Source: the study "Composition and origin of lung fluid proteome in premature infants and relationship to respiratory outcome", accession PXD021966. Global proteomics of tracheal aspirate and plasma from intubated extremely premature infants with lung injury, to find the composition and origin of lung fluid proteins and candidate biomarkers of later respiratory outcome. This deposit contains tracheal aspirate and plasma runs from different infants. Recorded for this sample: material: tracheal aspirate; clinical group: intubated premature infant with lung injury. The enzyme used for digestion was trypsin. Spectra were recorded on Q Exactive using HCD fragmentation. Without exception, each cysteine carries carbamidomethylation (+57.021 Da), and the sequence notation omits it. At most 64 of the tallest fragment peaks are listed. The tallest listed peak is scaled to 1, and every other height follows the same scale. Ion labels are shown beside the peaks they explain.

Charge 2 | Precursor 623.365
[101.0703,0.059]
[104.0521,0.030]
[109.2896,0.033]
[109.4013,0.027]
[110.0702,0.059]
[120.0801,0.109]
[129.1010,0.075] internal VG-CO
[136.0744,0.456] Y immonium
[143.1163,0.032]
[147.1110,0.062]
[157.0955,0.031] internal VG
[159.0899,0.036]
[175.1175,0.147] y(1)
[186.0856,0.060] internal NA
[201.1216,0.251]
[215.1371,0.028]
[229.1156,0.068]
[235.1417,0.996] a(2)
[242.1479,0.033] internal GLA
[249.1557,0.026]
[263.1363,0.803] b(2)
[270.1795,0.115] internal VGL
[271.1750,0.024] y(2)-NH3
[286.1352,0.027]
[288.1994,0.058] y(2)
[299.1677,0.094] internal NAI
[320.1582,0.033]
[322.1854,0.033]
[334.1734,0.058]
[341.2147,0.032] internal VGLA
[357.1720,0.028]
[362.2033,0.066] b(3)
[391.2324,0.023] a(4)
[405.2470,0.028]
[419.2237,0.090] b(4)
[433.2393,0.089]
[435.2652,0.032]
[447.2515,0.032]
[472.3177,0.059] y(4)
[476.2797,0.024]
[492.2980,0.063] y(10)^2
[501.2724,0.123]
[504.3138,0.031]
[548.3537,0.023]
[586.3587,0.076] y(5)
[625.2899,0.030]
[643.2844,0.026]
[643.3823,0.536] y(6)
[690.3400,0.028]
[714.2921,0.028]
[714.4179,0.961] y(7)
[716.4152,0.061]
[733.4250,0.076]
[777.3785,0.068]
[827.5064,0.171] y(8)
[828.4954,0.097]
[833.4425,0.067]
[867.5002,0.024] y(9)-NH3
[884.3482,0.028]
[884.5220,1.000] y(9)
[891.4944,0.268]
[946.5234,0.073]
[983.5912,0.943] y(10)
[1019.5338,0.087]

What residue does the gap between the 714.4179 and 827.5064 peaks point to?
The gap is 113.0885, which matches leucine or isoleucine (L/I), residue mass 113.0841.

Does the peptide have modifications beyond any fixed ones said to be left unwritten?
No.

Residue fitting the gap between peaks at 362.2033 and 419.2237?
Observed 57.0204, residue mass 57.0215, matched to glycine (G).

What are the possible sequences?
1. YVVGLAGNAILR (firm, 99%)

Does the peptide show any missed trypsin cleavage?
The peptide contains none.